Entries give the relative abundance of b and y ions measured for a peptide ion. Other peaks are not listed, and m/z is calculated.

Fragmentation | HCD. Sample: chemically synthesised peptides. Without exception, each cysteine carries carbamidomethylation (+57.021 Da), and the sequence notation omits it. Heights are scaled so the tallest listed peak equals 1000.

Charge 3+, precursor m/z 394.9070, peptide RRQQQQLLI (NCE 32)
• 132.102 — 200 <y1+>
• 245.186 — 40 <y2+>
• 285.167 — 50 <b4++>
• 349.196 — 200 <b5++>
• 413.226 — 1000 <b6++>
• 469.768 — 280 <b7++>
• 526.310 — 60 <b8++>
• 697.385 — 10 <b5+>
• 825.444 — 40 <b6+>
• 938.528 — 20 <b7+>

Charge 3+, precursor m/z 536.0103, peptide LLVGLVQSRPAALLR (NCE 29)
• 175.119 — 10 <y1+>
• 227.175 — 210 <b2+>
• 326.244 — 10 <b3+>
• 442.277 — 10 <y8++>
• 506.307 — 40 <y9++>
• 555.841 — 100 <y10++>
• 612.383 — 50 <y11++>
• 640.414 — 20 <y6+>
• 640.893 — 550 <y12++>
• 690.428 — 1000 <y13++>
• 746.970 — 90 <y14++>

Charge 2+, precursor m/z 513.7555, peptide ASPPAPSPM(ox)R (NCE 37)
• 159.076 — 30 <b2+>
• 175.119 — 60 <y1+>
• 256.129 — 10 <b3+>
• 302.150 — 310 <y5++>
• 337.668 — 40 <y6++>
• 353.182 — 30 <b4+>
• 386.195 — 270 <y7++>
• 419.207 — 50 <y3+>
• 424.219 — 10 <b5+>
• 434.721 — 1000 <y8++>
• 506.239 — 50 <y4+>
• 603.292 — 660 <y5+>
• 674.329 — 190 <y6+>
• 771.382 — 490 <y7+>
• 868.435 — 30 <y8+>

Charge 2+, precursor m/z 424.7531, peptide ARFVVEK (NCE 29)
• 147.113 — 650 <y1+>
• 228.146 — 60 <b2+>
• 237.645 — 20 <b4++>
• 276.155 — 180 <y2+>
• 375.224 — 120 <y3+>
• 474.292 — 530 <y4+>
• 573.351 — 920 <b5+>
• 621.361 — 70 <y5+>
• 702.393 — 1000 <b6+>

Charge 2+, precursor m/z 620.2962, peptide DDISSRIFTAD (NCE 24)
• 134.045 — 169 <y1+>
• 205.082 — 523 <y2+>
• 231.061 — 338 <b2+>
• 306.130 — 354 <y3+>
• 344.145 — 200 <b3+>
• 394.201 — 31 <b7++>
• 431.177 — 92 <b4+>
• 453.198 — 138 <y4+>
• 467.735 — 77 <b8++>
• 505.269 — 154 <y9++>
• 518.259 — 323 <b9++>
• 553.777 — 169 <b10++>
• 566.282 — 31 <y5+>
• 674.310 — 138 <b6+>
• 722.383 — 46 <y6+>
• 787.394 — 323 <b7+>
• 809.415 — 261 <y7+>
• 896.447 — 1000 <y8+>
• 934.463 — 646 <b8+>
• 1009.531 — 138 <y9+>
• 1035.510 — 461 <b9+>
• 1106.548 — 92 <b10+>

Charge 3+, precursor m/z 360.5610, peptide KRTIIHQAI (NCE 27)
• 132.102 — 370 <y1+>
• 203.139 — 130 <y2+>
• 285.203 — 20 <b2+>
• 331.198 — 20 <y3+>
• 375.243 — 1000 <b6++>
• 439.272 — 600 <b7++>
• 468.257 — 20 <y4+>
• 474.791 — 330 <b8++>
• 499.335 — 30 <b4+>
• 612.419 — 110 <b5+>
• 749.478 — 160 <b6+>

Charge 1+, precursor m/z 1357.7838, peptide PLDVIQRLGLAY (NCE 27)
• 326.171 — 20 <b3+>
• 425.239 — 40 <b4+>
• 538.324 — 40 <b5+>
• 666.382 — 30 <b6+>
• 692.409 — 30 <y6+>
• 820.468 — 30 <y7+>
• 822.483 — 120 <b7+>
• 933.552 — 40 <y8+>
• 935.567 — 50 <b8+>
• 992.589 — 20 <b9+>
• 1032.620 — 1000 <y9+>
• 1105.673 — 50 <b10+>
• 1147.647 — 70 <y10+>
• 1176.710 — 180 <b11+>

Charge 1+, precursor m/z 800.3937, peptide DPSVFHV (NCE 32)
• 213.087 — 50 <b2+>
• 255.145 — 1000 <y2+>
• 300.119 — 170 <b3+>
• 399.187 — 110 <b4+>
• 402.214 — 590 <y3+>
• 501.282 — 90 <y4+>
• 546.256 — 220 <b5+>
• 588.314 — 70 <y5+>
• 683.315 — 210 <b6+>
• 685.367 — 730 <y6+>

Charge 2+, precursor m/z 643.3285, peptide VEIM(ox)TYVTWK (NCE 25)
• 147.113 — 150 <y1+>
• 229.118 — 830 <b2+>
• 333.192 — 100 <y2+>
• 342.202 — 160 <b3+>
• 434.240 — 270 <y3+>
• 472.731 — 70 <y7++>
• 489.238 — 90 <b4+>
• 529.273 — 1000 <y8++>
• 533.308 — 130 <y4+>
• 590.285 — 20 <b5+>
• 593.794 — 50 <y9++>
• 696.372 — 120 <y5+>
• 753.349 — 40 <b6+>
• 797.419 — 480 <y6+>
• 852.417 — 30 <b7+>
• 944.455 — 550 <y7+>
• 953.465 — 20 <b8+>
• 1057.539 — 580 <y8+>
• 1186.581 — 130 <y9+>

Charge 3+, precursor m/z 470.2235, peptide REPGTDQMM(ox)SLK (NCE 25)
• 147.113 — 270 <y1+>
• 192.106 — 30 <b3++>
• 220.616 — 20 <b4++>
• 260.197 — 90 <y2+>
• 271.140 — 90 <b5++>
• 286.151 — 560 <b2+>
• 313.156 — 80 <y5++>
• 328.654 — 90 <b6++>
• 347.229 — 230 <y3+>
• 377.185 — 80 <y6++>
• 383.204 — 30 <b3+>
• 392.683 — 90 <b7++>
• 434.699 — 80 <y7++>
• 440.225 — 650 <b4+>
• 458.203 — 70 <b8++>
• 485.223 — 30 <y8++>
• 494.264 — 620 <y4+>
• 531.721 — 40 <b9++>
• 541.273 — 540 <b5+>
• 562.260 — 40 <y10++>
• 575.237 — 20 <b10++>
• 625.305 — 1000 <y5+>
• 656.300 — 410 <b6+>
• 753.363 — 350 <y6+>
• 784.358 — 280 <b7+>
• 868.390 — 200 <y7+>
• 915.399 — 30 <b8+>

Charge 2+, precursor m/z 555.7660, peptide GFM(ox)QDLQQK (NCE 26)
• 147.113 — 310 <y1+>
• 205.097 — 160 <b2+>
• 275.171 — 160 <y2+>
• 316.174 — 30 <y5++>
• 352.133 — 140 <b3+>
• 403.230 — 160 <y3+>
• 453.721 — 1000 <y7++>
• 480.191 — 60 <b4+>
• 516.314 — 170 <y4+>
• 527.255 — 160 <y8++>
• 595.218 — 80 <b5+>
• 631.341 — 300 <y5+>
• 759.400 — 500 <y6+>
• 836.361 — 50 <b7+>
• 906.435 — 370 <y7+>
• 964.419 — 60 <b8+>

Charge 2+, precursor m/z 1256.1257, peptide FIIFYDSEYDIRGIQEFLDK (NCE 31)
• 147.113 — 102 <y1+>
• 261.160 — 1000 <b2+>
• 262.140 — 245 <y2+>
• 374.244 — 510 <b3+>
• 375.224 — 143 <y3+>
• 521.312 — 143 <b4+>
• 522.292 — 245 <y4+>
• 651.335 — 82 <y5+>
• 684.376 — 41 <b5+>
• 779.393 — 82 <y6+>
• 799.403 — 61 <b6+>
• 856.928 — 163 <y14++>
• 886.435 — 20 <b7+>
• 914.442 — 41 <y15++>
• 949.499 — 82 <y8+>
• 995.973 — 122 <y16++>
• 1015.477 — 41 <b8+>
• 1069.507 — 224 <y17++>
• 1105.600 — 102 <y9+>
• 1126.050 — 204 <y18++>
• 1183.073 — 41 <b19++>
• 1218.684 — 286 <y10+>
• 1293.567 — 41 <b10+>
• 1333.711 — 82 <y11+>
• 1496.774 — 61 <y12+>
• 1562.753 — 20 <b12+>
• 1712.849 — 41 <y14+>
• 1827.876 — 41 <y15+>
• 1990.939 — 20 <y16+>

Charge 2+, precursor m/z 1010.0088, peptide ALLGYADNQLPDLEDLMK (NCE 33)
• 147.113 — 70 <y1+>
• 185.128 — 230 <b2+>
• 278.153 — 100 <y2+>
• 298.213 — 60 <b3+>
• 355.234 — 130 <b4+>
• 391.237 — 80 <y3+>
• 506.264 — 150 <y4+>
• 518.297 — 60 <b5+>
• 589.334 — 30 <b6+>
• 635.307 — 120 <y5+>
• 704.361 — 30 <b7+>
• 748.391 — 170 <y6+>
• 818.404 — 30 <b8+>
• 863.418 — 50 <y7+>
• 946.463 — 70 <b9+>
• 960.471 — 1000 <y8+>
• 1059.547 — 40 <b10+>
• 1073.555 — 240 <y9+>
• 1201.613 — 50 <y10+>
• 1315.656 — 110 <y11+>
• 1430.683 — 140 <y12+>
• 1501.720 — 160 <y13+>
• 1664.784 — 30 <y14+>
• 1721.805 — 50 <y15+>